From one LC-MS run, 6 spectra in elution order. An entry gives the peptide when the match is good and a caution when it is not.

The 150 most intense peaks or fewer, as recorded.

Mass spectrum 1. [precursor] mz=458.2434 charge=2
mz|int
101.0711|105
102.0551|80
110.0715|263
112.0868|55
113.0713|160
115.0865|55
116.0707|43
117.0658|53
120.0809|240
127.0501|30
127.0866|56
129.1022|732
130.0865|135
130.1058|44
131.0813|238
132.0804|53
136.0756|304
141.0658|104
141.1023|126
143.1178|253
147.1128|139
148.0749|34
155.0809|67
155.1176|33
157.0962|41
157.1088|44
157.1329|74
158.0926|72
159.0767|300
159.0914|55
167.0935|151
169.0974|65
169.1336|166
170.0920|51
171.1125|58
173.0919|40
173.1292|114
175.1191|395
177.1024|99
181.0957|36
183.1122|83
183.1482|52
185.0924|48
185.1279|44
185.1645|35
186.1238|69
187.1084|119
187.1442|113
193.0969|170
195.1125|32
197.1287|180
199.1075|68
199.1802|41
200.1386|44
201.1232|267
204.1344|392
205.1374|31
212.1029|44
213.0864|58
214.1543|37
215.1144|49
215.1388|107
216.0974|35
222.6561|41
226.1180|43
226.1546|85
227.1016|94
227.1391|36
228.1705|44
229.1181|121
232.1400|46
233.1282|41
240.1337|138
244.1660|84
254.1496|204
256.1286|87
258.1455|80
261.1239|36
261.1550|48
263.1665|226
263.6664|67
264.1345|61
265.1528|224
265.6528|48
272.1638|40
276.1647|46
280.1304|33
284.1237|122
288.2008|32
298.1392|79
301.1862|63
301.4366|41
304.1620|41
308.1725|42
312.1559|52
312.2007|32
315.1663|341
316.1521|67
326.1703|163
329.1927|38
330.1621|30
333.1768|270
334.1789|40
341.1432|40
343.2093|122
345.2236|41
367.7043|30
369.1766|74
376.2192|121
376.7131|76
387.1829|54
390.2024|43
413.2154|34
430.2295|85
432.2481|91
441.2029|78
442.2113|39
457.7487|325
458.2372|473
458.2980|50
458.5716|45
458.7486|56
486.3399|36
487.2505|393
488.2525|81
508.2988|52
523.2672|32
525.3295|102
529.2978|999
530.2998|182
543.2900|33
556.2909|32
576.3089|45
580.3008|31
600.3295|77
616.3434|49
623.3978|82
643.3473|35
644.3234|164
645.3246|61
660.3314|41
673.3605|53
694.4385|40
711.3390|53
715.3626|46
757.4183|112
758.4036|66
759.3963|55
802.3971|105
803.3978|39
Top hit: GTLDPVE(cam)K
Est. probability: 75%
Alternatives: other (confidence 25%)
Measured neutral mass: 914.472 Da
Ions assigned:
y4: 529.30
y1-H2O: 129.10
y2-H2O: 315.17
b2: 159.08
y2: 333.18
a2: 131.08
y4++: 265.15
b3-H2O: 254.15
y4 13C: 530.30
y5: 644.32
LDP internal: 326.17
y1: 147.11
y1-NH3: 130.09
y6: 757.42
b2-H2O: 141.07
y3: 432.25
a3: 244.17
b4-H2O: 369.18
y2-NH3: 316.15
y5 13C: 645.32
b4: 387.18
DPV internal: 312.16
y4++ 13C: 265.65
y1-H2O 13C: 130.11
y2 13C: 334.18
b3: 272.16

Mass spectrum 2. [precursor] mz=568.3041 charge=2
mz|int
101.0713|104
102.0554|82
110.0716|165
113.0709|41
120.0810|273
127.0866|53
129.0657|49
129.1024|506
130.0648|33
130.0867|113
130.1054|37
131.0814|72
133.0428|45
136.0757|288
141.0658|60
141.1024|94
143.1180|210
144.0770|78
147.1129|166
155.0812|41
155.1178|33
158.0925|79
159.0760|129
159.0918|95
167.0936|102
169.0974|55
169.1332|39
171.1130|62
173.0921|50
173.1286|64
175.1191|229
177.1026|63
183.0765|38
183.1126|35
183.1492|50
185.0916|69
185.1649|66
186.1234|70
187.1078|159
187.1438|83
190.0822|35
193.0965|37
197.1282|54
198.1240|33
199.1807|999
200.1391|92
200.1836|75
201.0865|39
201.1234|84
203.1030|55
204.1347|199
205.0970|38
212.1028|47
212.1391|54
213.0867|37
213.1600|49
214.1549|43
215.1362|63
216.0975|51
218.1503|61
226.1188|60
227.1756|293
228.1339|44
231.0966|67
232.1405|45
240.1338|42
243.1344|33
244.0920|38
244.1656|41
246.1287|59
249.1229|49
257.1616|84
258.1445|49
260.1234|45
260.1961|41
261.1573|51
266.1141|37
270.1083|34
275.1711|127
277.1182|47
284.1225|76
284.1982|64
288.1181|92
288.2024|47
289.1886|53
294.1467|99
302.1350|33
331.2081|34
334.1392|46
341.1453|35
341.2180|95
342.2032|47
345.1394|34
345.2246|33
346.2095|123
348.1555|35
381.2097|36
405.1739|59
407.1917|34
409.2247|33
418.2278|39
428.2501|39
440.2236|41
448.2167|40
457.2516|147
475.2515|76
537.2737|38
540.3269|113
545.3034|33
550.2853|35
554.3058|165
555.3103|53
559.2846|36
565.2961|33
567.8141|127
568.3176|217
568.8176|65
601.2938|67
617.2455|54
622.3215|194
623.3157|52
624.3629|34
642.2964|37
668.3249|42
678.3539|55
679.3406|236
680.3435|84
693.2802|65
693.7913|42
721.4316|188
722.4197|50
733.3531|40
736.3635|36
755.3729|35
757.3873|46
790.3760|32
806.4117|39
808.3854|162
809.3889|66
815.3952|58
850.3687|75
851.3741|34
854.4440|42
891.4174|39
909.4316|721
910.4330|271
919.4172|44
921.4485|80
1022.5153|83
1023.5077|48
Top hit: IITEGFE(cam)AAK
Est. probability: 40%
Alternatives: IITEGFEAAK(cam) (confidence 20%); other (confidence 40%)
The site of the modification is ambiguous.
Measured neutral mass: 1134.594 Da
Ions assigned for the first candidate:
a2: 199.18
y8: 909.43
y1-H2O: 129.10
b2: 227.18
imm(F): 120.08
y8 13C: 910.43
y6: 679.34
y5: 622.32
y1: 147.11
y7: 808.39
y1-NH3: 130.09
TEG internal: 288.12
y2-H2O: 200.14
y2-NH3: 201.12
y6 13C: 680.34
y9: 1022.52
imm(E): 102.06
y4: 475.25
a2 13C: 200.18
y7 13C: 809.39
y2: 218.15
FE(cam)A internal: 405.17
y3: 289.19
EGF internal: 334.14
y8-H2O: 891.42
y1-H2O 13C: 130.11
TEG-H2O internal: 270.11
y7-H2O: 790.38

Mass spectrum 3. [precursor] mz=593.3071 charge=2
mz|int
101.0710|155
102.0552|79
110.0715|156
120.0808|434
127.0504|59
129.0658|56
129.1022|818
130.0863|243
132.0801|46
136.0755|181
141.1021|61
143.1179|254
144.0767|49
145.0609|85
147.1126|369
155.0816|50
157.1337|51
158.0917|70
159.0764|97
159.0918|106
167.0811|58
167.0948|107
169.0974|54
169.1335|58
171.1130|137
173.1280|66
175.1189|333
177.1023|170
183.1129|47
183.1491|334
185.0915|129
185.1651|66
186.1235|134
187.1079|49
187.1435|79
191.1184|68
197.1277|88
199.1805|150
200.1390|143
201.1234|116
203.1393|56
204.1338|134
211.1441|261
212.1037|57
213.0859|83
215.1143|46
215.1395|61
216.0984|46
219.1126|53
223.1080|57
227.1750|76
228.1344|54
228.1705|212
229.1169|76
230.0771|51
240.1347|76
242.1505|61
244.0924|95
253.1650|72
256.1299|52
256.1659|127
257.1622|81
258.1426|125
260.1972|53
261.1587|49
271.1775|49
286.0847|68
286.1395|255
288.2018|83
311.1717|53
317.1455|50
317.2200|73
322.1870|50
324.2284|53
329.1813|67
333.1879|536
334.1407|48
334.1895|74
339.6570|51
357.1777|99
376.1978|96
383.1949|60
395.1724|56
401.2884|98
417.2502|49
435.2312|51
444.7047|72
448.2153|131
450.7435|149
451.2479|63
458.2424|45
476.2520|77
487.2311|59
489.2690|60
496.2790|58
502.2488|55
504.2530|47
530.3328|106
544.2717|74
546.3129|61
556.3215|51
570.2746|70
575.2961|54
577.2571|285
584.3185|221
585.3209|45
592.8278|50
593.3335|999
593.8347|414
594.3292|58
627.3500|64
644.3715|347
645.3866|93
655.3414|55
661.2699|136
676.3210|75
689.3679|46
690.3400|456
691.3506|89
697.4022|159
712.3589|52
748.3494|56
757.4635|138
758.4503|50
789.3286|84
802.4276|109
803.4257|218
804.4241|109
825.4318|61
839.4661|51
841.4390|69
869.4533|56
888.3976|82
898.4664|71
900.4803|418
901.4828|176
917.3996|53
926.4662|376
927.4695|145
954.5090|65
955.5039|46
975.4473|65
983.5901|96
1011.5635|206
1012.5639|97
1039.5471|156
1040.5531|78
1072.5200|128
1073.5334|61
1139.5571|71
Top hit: unidentified
Measured neutral mass: 1184.600 Da

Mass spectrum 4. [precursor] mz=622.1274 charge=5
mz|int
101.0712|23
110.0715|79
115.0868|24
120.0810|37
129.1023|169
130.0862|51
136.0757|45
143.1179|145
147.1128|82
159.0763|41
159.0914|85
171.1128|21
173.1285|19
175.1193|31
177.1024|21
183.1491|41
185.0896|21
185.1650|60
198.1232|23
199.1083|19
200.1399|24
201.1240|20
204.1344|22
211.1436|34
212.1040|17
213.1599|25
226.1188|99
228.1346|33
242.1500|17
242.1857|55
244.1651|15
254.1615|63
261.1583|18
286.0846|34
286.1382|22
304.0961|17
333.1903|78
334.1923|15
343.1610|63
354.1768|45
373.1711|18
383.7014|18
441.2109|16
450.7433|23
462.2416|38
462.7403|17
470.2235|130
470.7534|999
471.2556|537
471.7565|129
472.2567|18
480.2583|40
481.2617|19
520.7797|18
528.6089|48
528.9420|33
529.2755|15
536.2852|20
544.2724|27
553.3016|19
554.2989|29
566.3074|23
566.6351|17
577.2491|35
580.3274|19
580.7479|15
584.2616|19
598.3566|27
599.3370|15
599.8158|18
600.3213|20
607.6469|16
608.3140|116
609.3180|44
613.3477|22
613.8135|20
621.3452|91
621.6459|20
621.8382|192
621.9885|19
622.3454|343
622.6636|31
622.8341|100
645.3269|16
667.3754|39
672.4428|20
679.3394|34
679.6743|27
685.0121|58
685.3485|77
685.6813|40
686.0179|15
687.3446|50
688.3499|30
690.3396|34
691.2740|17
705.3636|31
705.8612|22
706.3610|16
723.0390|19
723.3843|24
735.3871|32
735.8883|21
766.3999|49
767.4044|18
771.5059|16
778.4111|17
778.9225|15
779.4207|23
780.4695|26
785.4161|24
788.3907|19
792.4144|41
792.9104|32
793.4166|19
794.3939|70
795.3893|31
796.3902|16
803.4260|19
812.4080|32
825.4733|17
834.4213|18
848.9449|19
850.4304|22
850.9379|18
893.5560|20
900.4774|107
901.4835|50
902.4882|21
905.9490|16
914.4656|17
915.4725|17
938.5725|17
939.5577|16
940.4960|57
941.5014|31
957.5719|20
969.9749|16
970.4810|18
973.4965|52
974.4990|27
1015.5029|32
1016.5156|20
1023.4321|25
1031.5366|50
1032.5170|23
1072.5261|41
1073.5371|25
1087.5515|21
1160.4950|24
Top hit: IPQQSIILLHAC(cam)AHNPTGVDPRPEQWK picked at isotope +1
Est. probability: 90%
Chemical formula: C138H217N41O39S; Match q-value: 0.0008; Protein: Aspartate aminotransferase, mitochondrial (GOT2, P08907); Measured neutral mass: 3105.601 Da (M+1 peak); Order not fixed by the main ion series: I1-P2, Q3-S5, L9-N15, P16-D20, P21-R22, P23-Q25
Ions assigned:
y7++: 470.75
y7++ 13C: 471.26
y1-H2O: 129.10
PTGVD internal: 470.22
y7++ 13C2: 471.76
PRPEQ internal: 608.31
imm(W): 159.09
y1: 147.11
imm(H): 110.07
y2: 333.19
PRPEQW internal: 794.39
y7: 940.50
y1-NH3: 130.09
y5: 687.34
PQQ internal: 354.18
PRPEQ internal 13C: 609.32
a2: 183.15
PRPE internal: 480.26
b6: 667.38
y7-NH3++: 462.24
b2: 211.14
y7 13C: 941.50
y12++: 705.36
y5 13C: 688.35
b5: 554.30
b7: 780.47
imm(Q): 101.07
b15+++: 566.31
y12++ 13C: 705.86
b5-H2O: 536.29
b8: 893.56
b15++: 848.94
PRPE internal 13C: 481.26
TGVD internal: 373.17
y7++ 13C3: 472.26
y7-NH3++ 13C: 462.74
PQQS internal: 441.21
y12++ 13C2: 706.36
y2 13C: 334.19

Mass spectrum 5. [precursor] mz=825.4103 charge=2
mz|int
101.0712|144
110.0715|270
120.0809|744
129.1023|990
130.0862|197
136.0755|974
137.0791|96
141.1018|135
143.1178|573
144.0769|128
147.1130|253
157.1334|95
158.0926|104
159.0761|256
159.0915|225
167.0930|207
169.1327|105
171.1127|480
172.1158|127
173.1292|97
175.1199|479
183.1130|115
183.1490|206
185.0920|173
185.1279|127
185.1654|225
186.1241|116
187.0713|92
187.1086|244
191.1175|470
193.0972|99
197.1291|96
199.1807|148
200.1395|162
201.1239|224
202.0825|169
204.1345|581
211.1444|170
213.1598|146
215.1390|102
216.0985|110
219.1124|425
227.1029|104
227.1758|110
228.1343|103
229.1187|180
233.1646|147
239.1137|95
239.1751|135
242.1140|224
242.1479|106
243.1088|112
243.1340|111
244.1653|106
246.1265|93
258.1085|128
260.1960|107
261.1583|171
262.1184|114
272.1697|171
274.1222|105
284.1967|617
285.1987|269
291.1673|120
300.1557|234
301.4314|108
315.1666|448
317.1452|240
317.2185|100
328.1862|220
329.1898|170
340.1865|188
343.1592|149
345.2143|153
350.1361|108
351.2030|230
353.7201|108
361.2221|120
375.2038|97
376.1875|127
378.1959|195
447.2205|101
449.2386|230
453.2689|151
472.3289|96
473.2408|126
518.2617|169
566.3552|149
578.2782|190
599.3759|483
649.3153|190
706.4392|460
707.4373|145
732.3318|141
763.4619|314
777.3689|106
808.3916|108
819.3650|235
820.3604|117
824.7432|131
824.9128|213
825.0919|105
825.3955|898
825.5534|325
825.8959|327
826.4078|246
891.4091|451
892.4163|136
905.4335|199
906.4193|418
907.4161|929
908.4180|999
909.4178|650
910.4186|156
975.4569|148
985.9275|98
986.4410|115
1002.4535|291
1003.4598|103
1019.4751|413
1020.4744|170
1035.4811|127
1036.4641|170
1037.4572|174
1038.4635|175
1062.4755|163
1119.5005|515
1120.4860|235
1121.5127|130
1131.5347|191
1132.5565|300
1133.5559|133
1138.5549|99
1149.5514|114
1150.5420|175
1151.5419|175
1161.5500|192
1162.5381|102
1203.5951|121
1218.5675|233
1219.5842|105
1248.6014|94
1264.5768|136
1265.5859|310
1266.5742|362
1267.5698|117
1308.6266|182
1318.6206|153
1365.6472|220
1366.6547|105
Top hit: unidentified
Measured neutral mass: 1648.806 Da

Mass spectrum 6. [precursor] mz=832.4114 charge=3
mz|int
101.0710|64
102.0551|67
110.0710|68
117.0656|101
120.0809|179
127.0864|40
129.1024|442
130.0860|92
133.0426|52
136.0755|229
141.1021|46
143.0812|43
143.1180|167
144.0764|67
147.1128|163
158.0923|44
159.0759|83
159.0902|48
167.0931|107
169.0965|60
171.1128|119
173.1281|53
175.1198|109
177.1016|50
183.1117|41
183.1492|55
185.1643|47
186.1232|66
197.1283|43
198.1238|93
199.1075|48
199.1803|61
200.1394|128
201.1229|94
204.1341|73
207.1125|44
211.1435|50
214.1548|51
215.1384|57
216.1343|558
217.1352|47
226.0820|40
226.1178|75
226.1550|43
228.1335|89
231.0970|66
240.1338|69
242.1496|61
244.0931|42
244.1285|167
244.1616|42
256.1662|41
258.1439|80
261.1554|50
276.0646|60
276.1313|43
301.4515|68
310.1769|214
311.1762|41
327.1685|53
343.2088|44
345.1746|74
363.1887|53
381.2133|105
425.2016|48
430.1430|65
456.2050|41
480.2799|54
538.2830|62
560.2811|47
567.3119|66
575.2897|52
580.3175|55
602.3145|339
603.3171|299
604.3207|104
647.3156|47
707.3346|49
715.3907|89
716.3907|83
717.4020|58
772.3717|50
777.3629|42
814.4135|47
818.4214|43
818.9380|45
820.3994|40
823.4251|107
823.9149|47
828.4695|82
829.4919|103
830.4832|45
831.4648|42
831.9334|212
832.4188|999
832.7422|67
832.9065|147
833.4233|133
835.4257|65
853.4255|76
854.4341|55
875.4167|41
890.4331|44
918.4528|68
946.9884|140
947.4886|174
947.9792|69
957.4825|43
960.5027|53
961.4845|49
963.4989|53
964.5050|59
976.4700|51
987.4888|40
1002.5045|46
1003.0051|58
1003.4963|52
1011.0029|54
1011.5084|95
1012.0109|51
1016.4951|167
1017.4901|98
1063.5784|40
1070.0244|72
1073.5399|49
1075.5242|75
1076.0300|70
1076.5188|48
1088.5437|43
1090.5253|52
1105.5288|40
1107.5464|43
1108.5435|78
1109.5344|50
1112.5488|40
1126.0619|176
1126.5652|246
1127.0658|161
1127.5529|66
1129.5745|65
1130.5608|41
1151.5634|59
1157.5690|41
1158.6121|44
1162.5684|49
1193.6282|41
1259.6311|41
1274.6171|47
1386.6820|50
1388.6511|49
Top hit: KPPDHIFQSGPC(cam)IYSDILDYK picked at isotope +2
Est. probability: 98%
Chemical formula: C114H169N27O34S; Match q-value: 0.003; Protein: L-threonine 3-dehydrogenase, mitochondrial (TDH, A0A9L0R4A6); Measured neutral mass: 2494.212 Da (M+2 peak); Order not fixed by the main ion series: K1-P2, P3-H5, I6-Q8, S9-G10, P11-C12, S15-I17
Ions assigned:
y1-H2O: 129.10
imm(Y): 136.08
y2: 310.18
imm(F): 120.08
y8: 1016.50
y1: 147.11
y8 13C: 1017.49
y1-NH3: 130.09
b10 13C: 1108.54
y7: 853.43
imm(H): 110.07
y7-H2O: 835.43
y9: 1129.57
imm(Q): 101.07
y4: 538.28
b8 13C: 964.51
y7 13C: 854.43
b8: 963.50
b5: 575.29
imm(C(cam)): 133.04
b10-NH3: 1090.53
y11: 1386.68
y3: 425.20
b7-NH3: 818.42
b2: 226.16
b10: 1107.55
y9-NH3: 1112.55

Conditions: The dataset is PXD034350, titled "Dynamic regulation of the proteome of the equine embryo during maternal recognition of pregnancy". The sample was taken from Equus caballus. The sample: material: embryo (conceptus). Protein cleavage by trypsin. The mass spectrometer used was Q Exactive HF, with HCD as the fragmentation method.